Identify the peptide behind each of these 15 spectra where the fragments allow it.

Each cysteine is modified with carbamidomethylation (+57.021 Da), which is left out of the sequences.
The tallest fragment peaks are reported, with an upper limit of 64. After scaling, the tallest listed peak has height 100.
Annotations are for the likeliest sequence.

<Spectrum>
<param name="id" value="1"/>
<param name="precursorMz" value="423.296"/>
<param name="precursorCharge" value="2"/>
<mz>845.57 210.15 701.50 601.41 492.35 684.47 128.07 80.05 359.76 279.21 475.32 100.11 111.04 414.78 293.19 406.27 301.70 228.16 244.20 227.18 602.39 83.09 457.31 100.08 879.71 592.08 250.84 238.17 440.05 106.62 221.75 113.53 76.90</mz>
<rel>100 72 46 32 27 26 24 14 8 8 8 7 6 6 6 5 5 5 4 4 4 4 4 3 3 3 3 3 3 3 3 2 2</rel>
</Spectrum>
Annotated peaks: no assignments
Likeliest peptide: unassigned

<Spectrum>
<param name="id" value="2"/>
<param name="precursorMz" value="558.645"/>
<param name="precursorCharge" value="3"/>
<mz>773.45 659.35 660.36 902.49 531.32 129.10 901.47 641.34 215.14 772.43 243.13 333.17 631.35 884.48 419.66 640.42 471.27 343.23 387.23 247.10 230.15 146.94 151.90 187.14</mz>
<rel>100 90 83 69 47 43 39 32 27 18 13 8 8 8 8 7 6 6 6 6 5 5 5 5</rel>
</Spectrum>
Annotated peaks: no assignments
Likeliest peptide: unknown

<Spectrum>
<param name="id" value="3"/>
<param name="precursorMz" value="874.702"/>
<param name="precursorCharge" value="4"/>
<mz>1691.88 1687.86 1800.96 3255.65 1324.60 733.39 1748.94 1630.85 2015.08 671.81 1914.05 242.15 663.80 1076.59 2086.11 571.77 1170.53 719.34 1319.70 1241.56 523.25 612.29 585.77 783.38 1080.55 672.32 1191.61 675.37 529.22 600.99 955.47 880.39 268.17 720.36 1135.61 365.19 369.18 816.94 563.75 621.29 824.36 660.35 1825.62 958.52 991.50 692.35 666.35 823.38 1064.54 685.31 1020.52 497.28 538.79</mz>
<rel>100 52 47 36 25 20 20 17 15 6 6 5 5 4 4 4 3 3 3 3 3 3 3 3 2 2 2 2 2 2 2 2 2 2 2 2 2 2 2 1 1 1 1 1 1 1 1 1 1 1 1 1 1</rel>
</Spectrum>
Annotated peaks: no assignments
Likeliest peptide: no confident match

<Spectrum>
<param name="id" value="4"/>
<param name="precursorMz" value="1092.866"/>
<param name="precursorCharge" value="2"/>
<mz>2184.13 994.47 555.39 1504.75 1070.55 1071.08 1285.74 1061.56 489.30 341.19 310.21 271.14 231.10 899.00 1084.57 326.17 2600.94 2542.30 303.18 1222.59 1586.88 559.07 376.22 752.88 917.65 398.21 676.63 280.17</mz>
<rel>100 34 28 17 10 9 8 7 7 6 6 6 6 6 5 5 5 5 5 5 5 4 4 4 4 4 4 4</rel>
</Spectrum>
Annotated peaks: no assignments
Likeliest peptide: no peptide assigned

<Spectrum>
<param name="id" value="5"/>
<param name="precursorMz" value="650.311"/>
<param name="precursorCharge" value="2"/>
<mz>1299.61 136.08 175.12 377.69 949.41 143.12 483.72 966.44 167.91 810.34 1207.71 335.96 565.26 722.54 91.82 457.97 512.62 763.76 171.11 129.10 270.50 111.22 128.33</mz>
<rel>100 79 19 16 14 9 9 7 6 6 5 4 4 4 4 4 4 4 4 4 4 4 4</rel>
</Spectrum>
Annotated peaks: 136.08 -> immonium Y, 143.12 -> a2, 171.11 -> b2, 175.12 -> y1, 377.69 -> y5^2, 483.72 -> y7^2, 565.26 -> y8^2, 949.41 -> y7-NH3, 966.44 -> y7, 1299.61 -> parent
Likeliest peptide: GLYPDMYRER
Confidence: 0.85
Chemical formula: C57H86N16O17S | Calculated monoisotopic mass: 1298.6078 Da | Bond coverage: 4 of 9 | From protein: Methylmalonyl-CoA mutase, large subunit (mut, A0A060HUM7) | Protein's organism: Nitrososphaera viennensis

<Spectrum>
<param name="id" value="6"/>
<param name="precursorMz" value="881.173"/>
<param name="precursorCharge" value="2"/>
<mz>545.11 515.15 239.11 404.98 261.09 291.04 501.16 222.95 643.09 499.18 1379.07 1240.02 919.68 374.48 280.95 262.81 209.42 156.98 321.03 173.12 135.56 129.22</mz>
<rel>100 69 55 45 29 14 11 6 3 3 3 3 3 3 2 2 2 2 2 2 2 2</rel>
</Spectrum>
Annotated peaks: no assignments
Likeliest peptide: none found

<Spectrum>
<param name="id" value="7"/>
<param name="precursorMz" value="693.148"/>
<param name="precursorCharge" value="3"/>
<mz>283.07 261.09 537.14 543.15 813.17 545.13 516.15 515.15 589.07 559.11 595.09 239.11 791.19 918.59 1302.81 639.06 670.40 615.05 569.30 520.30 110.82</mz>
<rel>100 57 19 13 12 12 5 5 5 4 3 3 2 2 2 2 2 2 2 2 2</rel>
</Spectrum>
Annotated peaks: no assignments
Likeliest peptide: no confident match

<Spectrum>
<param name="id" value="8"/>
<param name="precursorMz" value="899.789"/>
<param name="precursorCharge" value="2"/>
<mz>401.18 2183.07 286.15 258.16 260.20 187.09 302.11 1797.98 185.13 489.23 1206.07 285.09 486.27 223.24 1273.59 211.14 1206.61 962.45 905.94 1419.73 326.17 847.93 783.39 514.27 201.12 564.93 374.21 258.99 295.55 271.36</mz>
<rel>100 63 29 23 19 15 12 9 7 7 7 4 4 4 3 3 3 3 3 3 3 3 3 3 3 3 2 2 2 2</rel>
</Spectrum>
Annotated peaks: no assignments
Likeliest peptide: no peptide assigned

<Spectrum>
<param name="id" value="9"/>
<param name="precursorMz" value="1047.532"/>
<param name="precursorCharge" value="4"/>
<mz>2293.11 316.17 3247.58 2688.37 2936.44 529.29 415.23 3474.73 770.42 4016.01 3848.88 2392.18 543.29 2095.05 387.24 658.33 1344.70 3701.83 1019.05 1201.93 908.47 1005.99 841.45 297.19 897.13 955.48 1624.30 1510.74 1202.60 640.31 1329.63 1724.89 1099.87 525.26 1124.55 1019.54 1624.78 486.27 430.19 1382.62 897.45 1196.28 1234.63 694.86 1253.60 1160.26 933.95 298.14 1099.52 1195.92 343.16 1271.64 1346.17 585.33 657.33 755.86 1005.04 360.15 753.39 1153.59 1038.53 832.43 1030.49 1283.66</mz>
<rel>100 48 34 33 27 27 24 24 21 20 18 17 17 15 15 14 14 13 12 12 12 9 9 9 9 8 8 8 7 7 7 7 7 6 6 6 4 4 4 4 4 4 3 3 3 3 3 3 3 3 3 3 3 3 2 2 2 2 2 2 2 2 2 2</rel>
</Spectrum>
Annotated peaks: 297.19 -> int(PAK), 316.17 -> int(PAF), 415.23 -> int(VPAF), 486.27 -> b5, 529.29 -> y4, 543.29 -> int(PAFVQ), 585.33 -> b6, 640.31 -> y5-H2O, 658.33 -> y5, 755.86 -> y12^2, 908.47 -> y7, 933.95 -> y15^2, 1030.49 -> y27^3, 1124.55 -> y9, 1234.63 -> y33^3, 1253.60 -> y10, 1283.66 -> b13, 1344.70 -> y23^2, 1382.62 -> y11, 1510.74 -> y12, 1624.30 -> y29^2, 2293.11 -> y19, 2392.18 -> y20, 2688.37 -> y23, 3247.58 -> y29, 3474.73 -> y31, 3701.83 -> y33, 3848.88 -> y34
Likeliest peptide: AVPAFVQNIASANTDPAKVPSIEENLKEESEHIEPWAR
Confidence: 0.90
Chemical formula: C185H288N50O61 | Calculated monoisotopic mass: 4186.0971 Da | Bond coverage: 18 of 37 | From protein: TENA/THI-4 domain protein (NVIE_011500, A0A060HP92) | Protein's organism: Nitrososphaera viennensis

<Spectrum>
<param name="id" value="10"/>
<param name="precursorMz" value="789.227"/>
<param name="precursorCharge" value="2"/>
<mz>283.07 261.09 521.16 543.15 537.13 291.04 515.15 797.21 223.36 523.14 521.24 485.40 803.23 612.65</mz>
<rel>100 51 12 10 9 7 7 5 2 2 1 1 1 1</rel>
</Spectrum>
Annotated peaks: no assignments
Likeliest peptide: unknown

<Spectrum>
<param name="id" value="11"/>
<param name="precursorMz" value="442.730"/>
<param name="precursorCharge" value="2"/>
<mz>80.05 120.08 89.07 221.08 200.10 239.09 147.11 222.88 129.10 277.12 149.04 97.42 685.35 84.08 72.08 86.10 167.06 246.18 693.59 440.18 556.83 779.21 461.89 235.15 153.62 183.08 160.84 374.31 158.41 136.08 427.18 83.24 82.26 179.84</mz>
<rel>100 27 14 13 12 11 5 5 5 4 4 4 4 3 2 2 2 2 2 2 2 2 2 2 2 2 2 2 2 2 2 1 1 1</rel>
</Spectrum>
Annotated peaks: no assignments
Likeliest peptide: none found

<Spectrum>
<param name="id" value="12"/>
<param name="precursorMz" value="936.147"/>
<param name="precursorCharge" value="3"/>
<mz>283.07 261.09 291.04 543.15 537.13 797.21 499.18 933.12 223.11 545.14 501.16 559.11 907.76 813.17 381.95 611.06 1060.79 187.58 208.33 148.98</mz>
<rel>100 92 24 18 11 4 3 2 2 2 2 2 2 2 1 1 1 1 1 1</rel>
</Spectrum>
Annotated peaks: no assignments
Likeliest peptide: unidentified

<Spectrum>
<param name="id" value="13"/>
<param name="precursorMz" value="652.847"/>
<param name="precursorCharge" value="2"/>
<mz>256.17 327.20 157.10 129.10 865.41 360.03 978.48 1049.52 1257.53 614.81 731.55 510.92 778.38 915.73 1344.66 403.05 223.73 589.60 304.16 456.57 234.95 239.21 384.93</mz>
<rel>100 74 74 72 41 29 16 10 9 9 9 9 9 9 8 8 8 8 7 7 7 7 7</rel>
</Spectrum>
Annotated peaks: no assignments
Likeliest peptide: unassigned

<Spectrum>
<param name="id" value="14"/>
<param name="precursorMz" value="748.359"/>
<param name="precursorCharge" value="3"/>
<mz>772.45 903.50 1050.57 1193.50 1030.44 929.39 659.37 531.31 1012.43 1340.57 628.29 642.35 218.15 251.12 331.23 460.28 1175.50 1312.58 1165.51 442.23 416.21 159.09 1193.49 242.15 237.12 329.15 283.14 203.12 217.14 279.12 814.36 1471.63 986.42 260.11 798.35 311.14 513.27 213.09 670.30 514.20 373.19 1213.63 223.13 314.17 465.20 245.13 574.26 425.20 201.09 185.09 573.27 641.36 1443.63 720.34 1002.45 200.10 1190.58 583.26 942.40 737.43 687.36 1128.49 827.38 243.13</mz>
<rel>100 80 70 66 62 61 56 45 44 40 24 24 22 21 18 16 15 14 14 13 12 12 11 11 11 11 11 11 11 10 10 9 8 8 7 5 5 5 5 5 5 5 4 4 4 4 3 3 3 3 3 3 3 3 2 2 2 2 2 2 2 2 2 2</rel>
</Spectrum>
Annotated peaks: no assignments
Likeliest peptide: no reliable match

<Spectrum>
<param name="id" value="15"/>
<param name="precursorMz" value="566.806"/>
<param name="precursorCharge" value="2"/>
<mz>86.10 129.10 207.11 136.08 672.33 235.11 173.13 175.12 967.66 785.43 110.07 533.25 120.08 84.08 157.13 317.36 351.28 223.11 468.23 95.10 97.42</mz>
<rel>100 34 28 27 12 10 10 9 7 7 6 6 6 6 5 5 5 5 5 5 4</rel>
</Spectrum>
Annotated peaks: 84.08 -> immonium K-NH3, 86.10 -> immonium L/I, 120.08 -> immonium F, 129.10 -> y1-H2O, 136.08 -> immonium Y, 207.11 -> a2, 235.11 -> b2, 672.33 -> y6, 785.43 -> y7
Likeliest peptide: YALIYGSFAK
Confidence: 0.70

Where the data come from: The sample was obtained from Nitrososphaera viennensis EN76. The protease here was trypsin. Mass spectrometer: Q Exactive Plus. Fragments with a clear isotope pattern were recalculated as singly charged ions.